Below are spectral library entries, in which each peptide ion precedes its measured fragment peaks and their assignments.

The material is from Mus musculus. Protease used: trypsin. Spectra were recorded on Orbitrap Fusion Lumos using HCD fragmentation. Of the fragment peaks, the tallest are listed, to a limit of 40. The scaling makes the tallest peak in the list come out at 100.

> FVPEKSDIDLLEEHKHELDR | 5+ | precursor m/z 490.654
175.119 54 y1
201.123 15
219.149 93 a2
247.145 14 b2
269.108 23
286.157 12
304.161 17
321.676 19
335.168 11 y5++
391.197 99
393.189 23
397.165 22
403.231 43 y3
405.191 10
435.736 9
449.736 9 b8-H2O++
467.746 20 y7++
496.236 31
514.264 12 y4-H2O
532.272 100 y4
551.531 15
557.259 14 int. PEKSD
576.280 10
587.786 20 y9-H2O++
596.790 32 y9++
625.296 13
627.277 13
635.315 15
643.305 33
653.332 67 y10++
661.316 80
669.332 51 y5
689.360 11
709.874 24 y11++
766.370 12
767.384 32 y12++
785.370 27
797.426 19 y6
809.387 12
898.451 17
Confidence: 99%